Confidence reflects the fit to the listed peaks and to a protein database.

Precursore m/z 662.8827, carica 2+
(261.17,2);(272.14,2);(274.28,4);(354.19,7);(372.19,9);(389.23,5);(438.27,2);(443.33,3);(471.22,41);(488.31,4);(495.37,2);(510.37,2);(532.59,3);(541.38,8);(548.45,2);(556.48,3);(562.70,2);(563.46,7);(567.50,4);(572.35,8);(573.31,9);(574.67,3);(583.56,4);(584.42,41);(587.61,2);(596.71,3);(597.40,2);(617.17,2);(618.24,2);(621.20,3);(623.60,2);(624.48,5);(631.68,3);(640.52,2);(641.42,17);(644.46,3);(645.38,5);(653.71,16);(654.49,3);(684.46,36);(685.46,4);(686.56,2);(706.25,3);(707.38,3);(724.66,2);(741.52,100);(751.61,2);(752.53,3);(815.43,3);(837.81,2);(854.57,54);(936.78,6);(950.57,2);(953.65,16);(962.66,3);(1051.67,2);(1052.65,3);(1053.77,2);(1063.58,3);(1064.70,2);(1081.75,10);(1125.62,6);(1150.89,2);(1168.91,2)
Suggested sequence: (cam)-VSQVLGPVVDVR
Probability correct: 85%
Competing matches: something else - 15%
Molecular formula: C58H101N17O18
Calculated monoisotopic mass: 1323.7510 Da
Intensity explained: 74%
Bonds covered: 8 of 11
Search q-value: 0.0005
From protein: ATP synthase subunit beta (atpD, P37809)
Observed mass: 1323.751 Da
Order not shown by the fragments: V1-S2, P7-V8, V11-R12
Peak identities:
y2 274.28
b3-H2O 354.19
b3 372.19
y3 389.23
a4 443.33
b4 471.22
y4 488.31
y10 2+ 541.38
a5 556.48
b5-NH3 567.50
b5 584.42
b6-NH3 624.48
b6 641.42
p-H2O 2+ 653.71
y6 684.46
y6 isotope 685.46
y7 741.52
y8 854.57
y9 953.65
b10 1051.67
y10 1081.75

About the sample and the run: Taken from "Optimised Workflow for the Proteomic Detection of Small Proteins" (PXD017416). Species: Bacillus subtilis subsp. subtilis str. 168. Sample details: strain: 168 trp+; material: cells; extract: trypsin digest; method: LTQ Orbitrap Elite, CID. The proteins had been digested by trypsin. Precursor fragmentation: CID. Fragment tolerance: 0.5 m/z.